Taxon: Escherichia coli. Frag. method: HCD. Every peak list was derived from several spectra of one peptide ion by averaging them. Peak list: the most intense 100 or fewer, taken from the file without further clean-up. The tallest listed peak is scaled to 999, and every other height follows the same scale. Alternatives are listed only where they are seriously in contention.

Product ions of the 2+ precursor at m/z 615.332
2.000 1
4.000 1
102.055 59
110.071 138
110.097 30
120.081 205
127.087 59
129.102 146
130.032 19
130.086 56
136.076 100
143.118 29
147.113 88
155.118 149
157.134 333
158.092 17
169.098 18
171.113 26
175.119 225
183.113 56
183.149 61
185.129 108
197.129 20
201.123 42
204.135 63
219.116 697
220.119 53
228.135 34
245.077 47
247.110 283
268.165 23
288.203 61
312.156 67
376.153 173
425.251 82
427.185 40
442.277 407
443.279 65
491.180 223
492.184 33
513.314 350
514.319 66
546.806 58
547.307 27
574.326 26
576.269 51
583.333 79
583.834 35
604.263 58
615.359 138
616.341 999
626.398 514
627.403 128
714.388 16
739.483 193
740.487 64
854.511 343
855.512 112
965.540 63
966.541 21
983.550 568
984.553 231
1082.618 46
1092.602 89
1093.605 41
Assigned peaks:
y1+ 175.12
y2+ 288.20
y4+ 442.28
y5+ 513.31
y6+ 626.40
y7+ 739.48
y8+ 854.51
y9+ 983.55
y10+ 1082.62
b2+ 247.11
b3+ 376.15
b4+ 491.18
b5+ 604.26
y1-NH3+ 158.09
y4-NH3+ 425.25
y9-H2O+ 965.54
b2-CH4SO+ 183.11
b3-CH4SO+ 312.16
b4-CH4SO+ 427.19
a2+ 219.12
a5+ 576.27
p-CH4SO++ 583.33
internal GL-CO 143.12
internal LA-CO 157.13
internal AP 169.10
internal GL 171.11
internal LA 185.13
internal ED 245.08
internal PGL 268.17
imm. E 102.06
a2+ isotope 220.12
y4+ isotope 443.28
b4+ isotope 492.18
y5+ isotope 514.32
p-CH4SO++ isotope 583.83
y6+ isotope 627.40
y7+ isotope 740.49
y8+ isotope 855.51
y9-H2O+ isotope 966.54
y9+ isotope 984.55
Hits:
1) M[Oxidation]VEDILAPGLR (confidence 99%)
Modified residues: oxidation on M1
Formula: C53H92N14O17S
Monoisotopic mass: 1228.6486 Da
Intensity explained: 70%
Bonds covered: 9 of 10